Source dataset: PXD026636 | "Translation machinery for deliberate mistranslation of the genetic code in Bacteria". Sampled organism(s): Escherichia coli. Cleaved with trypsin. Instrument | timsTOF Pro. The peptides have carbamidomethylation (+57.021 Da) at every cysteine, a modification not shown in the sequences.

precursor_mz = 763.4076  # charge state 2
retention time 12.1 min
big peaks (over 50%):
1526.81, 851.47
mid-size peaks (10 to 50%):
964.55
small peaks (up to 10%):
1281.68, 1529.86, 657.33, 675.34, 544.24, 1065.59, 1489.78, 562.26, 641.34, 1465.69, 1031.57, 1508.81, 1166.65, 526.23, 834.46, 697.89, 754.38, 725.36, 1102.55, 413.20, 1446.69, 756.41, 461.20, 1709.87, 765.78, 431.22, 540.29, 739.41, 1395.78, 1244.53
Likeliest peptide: MIDTTLPLTDIHR, confident, 99%
Mass error: +2.4 ppm | Intensity explained: 47% | Bond coverage: 8 of 12 | Source protein: Adenosine deaminase (add, Q8X661) | Neutral mass: 1524.801 Da
Assigned peaks: 540.29: y4; 641.34: y5; 851.47: y7; 964.55: y8; 1065.59: y9; 1166.65: y10; 1281.68: y11; 697.89: y12++; 461.20: b4; 562.26: b5; 675.34: b6; 834.46: y7-NH3; 544.24: b5-H2O; 657.33: b6-H2O; 754.38: b7-H2O; 431.22: internal-IDTT